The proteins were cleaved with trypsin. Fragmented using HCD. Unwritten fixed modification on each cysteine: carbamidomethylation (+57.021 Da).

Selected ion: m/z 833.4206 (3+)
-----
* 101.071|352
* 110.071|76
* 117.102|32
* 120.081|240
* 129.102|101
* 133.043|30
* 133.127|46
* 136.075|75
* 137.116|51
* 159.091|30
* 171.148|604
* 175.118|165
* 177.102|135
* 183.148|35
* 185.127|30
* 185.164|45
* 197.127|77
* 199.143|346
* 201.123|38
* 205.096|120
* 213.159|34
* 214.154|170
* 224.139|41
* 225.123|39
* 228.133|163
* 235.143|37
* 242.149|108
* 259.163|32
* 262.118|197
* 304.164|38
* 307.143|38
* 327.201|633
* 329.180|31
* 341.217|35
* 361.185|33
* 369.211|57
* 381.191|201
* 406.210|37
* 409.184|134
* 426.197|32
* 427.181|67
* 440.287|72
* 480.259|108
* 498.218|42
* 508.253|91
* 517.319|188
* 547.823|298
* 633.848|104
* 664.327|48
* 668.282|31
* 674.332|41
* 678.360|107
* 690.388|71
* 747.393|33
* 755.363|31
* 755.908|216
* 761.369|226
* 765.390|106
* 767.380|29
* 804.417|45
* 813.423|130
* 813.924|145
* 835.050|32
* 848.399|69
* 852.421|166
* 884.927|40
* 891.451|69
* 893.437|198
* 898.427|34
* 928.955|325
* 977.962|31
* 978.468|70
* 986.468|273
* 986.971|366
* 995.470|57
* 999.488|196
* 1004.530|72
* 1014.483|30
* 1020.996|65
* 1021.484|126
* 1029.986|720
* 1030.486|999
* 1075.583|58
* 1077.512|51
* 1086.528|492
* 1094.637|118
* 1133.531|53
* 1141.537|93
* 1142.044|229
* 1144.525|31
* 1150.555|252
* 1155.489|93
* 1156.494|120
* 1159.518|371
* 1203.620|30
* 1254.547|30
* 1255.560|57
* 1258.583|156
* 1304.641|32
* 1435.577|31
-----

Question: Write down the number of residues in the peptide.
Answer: Its length is 22 residues.

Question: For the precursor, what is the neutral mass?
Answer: M = (m/z − 1.00728) × 3 = 2497.240 Da.

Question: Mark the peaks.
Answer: immonium Q = 101.07; immonium H = 110.07; immonium C(cam) = 133.04; a2+ = 171.15; y1+ = 175.12; internal-IV-CO = 185.16; b2+ = 199.14; internal-LS = 201.12; internal-IV = 213.16; internal-QL-CO = 214.15; internal-VQ = 228.13; internal-QL = 242.15; y4++ = 259.16; b3+ = 327.20; internal-QLS = 329.18; internal-VQL = 341.22; b4+ = 440.29; y4+ = 517.32; y9++ = 547.82; y11++ = 633.85; y12++ = 690.39; y13-NH3++ = 747.39; y13++ = 755.91; y14-H2O++ = 804.42; y14++ = 813.42; y14++ iso1 = 813.92; y15-NH3++ = 884.93; y15++ = 893.44; y16++ = 928.96; y17-NH3++ = 977.96; y17-NH3++ iso1 = 978.47; y17++ = 986.47; y17++ iso1 = 986.97; y18++ = 1029.99; y18++ iso1 = 1030.49; y19-H2O++ = 1077.51; y19++ = 1086.53; y9+ = 1094.64; y20-NH3++ = 1142.04; y20++ = 1150.56

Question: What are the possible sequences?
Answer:
#1 VVQLSDACDMLGDHIVLDSVRR | high